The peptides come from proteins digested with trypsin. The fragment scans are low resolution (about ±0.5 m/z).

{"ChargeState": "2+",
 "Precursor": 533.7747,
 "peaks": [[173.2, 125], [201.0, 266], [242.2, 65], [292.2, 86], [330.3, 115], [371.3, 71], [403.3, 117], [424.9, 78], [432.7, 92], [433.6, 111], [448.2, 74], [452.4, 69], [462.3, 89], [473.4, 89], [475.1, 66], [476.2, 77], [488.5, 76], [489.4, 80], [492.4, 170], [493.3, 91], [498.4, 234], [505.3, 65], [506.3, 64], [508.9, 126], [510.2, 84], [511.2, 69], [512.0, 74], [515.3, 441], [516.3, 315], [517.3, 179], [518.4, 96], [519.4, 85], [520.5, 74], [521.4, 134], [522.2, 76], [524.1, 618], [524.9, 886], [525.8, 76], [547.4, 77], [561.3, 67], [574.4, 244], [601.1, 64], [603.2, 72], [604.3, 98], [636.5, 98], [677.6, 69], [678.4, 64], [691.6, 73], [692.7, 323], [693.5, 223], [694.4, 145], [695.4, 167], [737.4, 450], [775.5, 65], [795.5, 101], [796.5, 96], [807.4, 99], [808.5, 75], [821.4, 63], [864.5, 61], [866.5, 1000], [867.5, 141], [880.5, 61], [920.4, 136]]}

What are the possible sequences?
AEEYTNLVK - almost certain, 99%

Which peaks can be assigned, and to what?
866.5 y7; 524.9 prec-H2O++; 737.4 y6; 201.0 b2; 574.4 y5; 498.4 y8++; 867.5 y7 isotope; 920.4 b8; 173.2 a2; 330.3 b3; 473.4 y4; 821.4 b7

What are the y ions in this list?
y4, y5, y6, y7 and y8.

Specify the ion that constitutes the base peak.
m/z 866.5 = y7; the last 7 residues (EYTNLVK), charge 1+.

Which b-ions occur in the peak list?
b2, b3, b7 and b8.